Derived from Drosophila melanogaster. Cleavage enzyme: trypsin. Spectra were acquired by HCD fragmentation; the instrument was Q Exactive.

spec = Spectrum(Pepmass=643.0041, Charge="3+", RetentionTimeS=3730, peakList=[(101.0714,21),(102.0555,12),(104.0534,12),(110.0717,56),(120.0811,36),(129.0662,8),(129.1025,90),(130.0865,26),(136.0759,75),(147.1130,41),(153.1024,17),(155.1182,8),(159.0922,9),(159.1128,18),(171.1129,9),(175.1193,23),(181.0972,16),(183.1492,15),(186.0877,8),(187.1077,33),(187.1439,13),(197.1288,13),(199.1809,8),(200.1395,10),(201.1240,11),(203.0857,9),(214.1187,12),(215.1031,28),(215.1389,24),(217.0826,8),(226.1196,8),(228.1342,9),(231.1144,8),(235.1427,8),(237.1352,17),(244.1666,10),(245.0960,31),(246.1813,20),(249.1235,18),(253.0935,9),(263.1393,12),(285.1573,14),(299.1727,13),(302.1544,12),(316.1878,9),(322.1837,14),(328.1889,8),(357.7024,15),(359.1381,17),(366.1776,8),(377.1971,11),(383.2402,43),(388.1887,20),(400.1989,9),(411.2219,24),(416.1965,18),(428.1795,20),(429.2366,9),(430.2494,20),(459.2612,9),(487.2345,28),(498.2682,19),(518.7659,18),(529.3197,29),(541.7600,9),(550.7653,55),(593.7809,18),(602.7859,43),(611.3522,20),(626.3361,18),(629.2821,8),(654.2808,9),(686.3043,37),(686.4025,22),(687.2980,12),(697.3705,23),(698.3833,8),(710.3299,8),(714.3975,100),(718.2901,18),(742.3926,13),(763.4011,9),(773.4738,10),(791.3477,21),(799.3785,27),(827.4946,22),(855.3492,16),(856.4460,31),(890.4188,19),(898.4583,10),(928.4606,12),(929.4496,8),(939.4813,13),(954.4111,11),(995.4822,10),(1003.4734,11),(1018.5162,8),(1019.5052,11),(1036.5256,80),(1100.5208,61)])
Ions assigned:
147.1130 → y1+ +K
246.1813 → y2+ +V
383.2402 → y3+ +H
498.2682 → y4+ +D
611.3522 → y5+ +L
742.3926 → y6+ +M
1003.4734 → y8+ +M[Oxidation]N
1100.5208 → y9+ +P
550.7653 → y9++
430.2494 → b4+
529.3197 → b5+ +V
322.1837 → b6++ +N
714.3975 → b7+ +A
357.7024 → b7++
129.1025 → y1-H2O+
130.0865 → y1-NH3+
1036.5256 → y9-CH4SO+
518.7659 → y9-CH4SO++
541.7600 → y9-H2O++
626.3361 → b6-NH3+
697.3705 → b7-NH3+
686.4025 → a7+
285.1573 → int(VNA)
299.1727 → int(NAI)
302.1544 → int(VAM)
359.1381 → int(PM[Oxidation]N)
366.1776 → int(LDH)
416.1965 → int(AMVN)
718.2901 → int(PM[Oxidation]NMLD)
104.0534 → imm. M
110.0717 → imm. H
Sequences that fit: {"KVAMVNAIPM[Oxidation]NMLDHVK": "confident, 98%"}
Mods: oxidation on M10; Molecular formula: C83H143N23O23S3; Bonds covered: 12 of 16; From protein: FACT complex subunit spt16 (dre4, Q8IRG6); Position in protein: 873-889; Species: Drosophila melanogaster; Precursor neutral mass: 1925.990 Da; Order taken from the database: K1-M4, M10-N11